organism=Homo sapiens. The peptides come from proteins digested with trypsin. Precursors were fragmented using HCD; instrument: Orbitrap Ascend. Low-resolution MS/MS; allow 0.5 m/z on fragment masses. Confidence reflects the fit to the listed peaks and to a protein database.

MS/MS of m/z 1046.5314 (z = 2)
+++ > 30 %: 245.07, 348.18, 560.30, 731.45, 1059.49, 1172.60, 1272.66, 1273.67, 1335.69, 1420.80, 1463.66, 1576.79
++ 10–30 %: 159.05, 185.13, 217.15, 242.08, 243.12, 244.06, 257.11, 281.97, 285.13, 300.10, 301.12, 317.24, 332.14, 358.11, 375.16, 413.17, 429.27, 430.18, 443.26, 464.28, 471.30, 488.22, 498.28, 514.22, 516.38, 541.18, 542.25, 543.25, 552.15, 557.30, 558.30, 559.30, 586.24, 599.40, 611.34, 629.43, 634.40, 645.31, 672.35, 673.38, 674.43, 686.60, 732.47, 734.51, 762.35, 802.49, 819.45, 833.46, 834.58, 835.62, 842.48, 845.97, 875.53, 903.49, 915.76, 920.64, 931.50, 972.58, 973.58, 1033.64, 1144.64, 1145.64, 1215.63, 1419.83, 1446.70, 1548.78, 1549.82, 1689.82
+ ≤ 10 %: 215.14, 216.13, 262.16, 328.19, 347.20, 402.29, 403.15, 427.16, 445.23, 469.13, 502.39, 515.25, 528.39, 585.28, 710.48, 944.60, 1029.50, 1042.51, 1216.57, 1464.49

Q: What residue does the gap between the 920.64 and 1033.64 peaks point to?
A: Between the peaks lies a gap of 113.00, matching leucine or isoleucine (L/I), for which the residue mass is 113.08.

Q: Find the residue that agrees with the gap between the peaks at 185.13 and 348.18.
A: The match is tyrosine (Y): gap 163.05, residue mass 163.06.

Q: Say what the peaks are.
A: 185.13 = y1 +R[Label:13C(6)15N(4)]; 348.18 = y2 +Y; 560.30 = y4 +PD; 673.38 = y5 +I; 802.49 = y6 +E; 931.50 = y7 +E; 1059.49 = y8 +Q; 1172.60 = y9 +I; 1335.69 = y10 +Y; 1463.66 = y11 +Q; 1576.79 = y12 +L; 1689.82 = y13 +L; 159.05 = b2 +AS; 403.15 = b4 +PF; 516.38 = b5 +L; 629.43 = b6 +L; 920.64 = b8 +QY; 1033.64 = b9 +I; 1419.83 = b12 +QEE; 445.23 = y3-H2O; 542.25 = y4-H2O; 1042.51 = y8-NH3; 1446.70 = y11-NH3; 498.28 = b5-H2O; 611.34 = b6-H2O; 903.49 = b8-NH3; 1144.64 = b10-NH3; 1272.66 = b11-H2O; 1273.67 = b11-NH3; 375.16 = a4; 488.22 = a5; 1464.49 = y11 M+1

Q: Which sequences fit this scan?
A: ASPFLLQYIQEEIPDYR[Label:13C(6)15N(4)]
Assignment confidence: 99%
Also possible: -

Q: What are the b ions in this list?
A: b2, b4, b5, b6, b8, b9 and b12.

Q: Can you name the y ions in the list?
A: y1, y2, y4, y5, y6, y7, y8, y9, y10, y11, y12 and y13.

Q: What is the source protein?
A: Phosphoribosyl pyrophosphate synthase-associated protein 2 (PRPSAP2, O60256), residues 165 to 181.